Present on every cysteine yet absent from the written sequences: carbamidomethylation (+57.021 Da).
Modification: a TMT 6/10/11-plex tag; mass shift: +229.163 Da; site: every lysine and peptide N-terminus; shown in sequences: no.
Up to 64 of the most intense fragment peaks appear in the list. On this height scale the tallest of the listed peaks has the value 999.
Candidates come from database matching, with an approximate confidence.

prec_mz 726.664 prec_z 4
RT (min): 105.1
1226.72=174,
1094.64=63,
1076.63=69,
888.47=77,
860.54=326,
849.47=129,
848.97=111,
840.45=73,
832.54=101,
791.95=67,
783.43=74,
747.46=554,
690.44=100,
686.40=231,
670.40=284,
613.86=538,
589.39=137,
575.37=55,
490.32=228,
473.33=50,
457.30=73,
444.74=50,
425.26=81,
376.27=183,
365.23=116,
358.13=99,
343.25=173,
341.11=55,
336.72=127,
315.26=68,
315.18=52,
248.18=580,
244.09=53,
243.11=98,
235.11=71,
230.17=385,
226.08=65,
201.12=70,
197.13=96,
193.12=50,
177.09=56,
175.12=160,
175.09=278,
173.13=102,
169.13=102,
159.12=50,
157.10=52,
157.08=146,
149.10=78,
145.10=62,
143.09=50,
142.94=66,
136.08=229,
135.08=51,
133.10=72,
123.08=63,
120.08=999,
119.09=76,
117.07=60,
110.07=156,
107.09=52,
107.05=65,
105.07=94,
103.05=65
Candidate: LFVTGLFSLNQDIPAFKEHLR (near certain)
Modifications: only the fixed ones
Chemical formula: C131[13C]8H217N31[15N]2O34
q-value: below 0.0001
Species: Mus musculus
Neutral mass: 2902.627 Da
Explained peaks:
1226.72=174 y8,
1094.64=63 b8,
1076.63=69 b8-18,
888.47=77 none,
860.54=326 b6,
849.47=129 y12^2+ 13C,
848.97=111 y12^2+,
840.45=73 y12-17^2+,
832.54=101 a6,
791.95=67 y11^2+,
783.43=74 y11-17^2+,
747.46=554 b5,
690.44=100 b4,
686.40=231 none,
670.40=284 y9^2+,
613.86=538 y8^2+,
589.39=137 b3,
575.37=55 none,
490.32=228 b2,
473.33=50 none,
457.30=73 none,
444.74=50 none,
425.26=81 y3,
376.27=183 none,
365.23=116 none,
358.13=99 internal NQD,
343.25=173 b1,
341.11=55 none,
336.72=127 none,
315.26=68 a1,
315.18=52 none,
248.18=580 none,
244.09=53 internal QD,
243.11=98 internal NQ,
235.11=71 internal FS,
230.17=385 cleaved tag,
226.08=65 none,
201.12=70 internal VT,
197.13=96 none,
193.12=50 none,
177.09=56 none,
175.12=160 y1,
175.09=278 none,
173.13=102 internal VT-28,
169.13=102 none,
159.12=50 none,
157.10=52 none,
157.08=146 none,
149.10=78 none,
145.10=62 none,
143.09=50 none,
142.94=66 none,
136.08=229 none,
135.08=51 none,
133.10=72 none,
123.08=63 none,
120.08=999 F immonium,
119.09=76 none,
117.07=60 none,
110.07=156 H immonium,
107.09=52 none,
107.05=65 none,
105.07=94 none,
103.05=65 none

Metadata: The sample derives from Mus musculus. The sample: material: CD4+ T cell blasts; extract: streptavidin affinity purification; mixed: p110δ-AviTag vs control pull-down, unstimulated vs TCR-stimulated. The sample was digested using trypsin. Precursors were fragmented using HCD; instrument: Q Exactive Plus.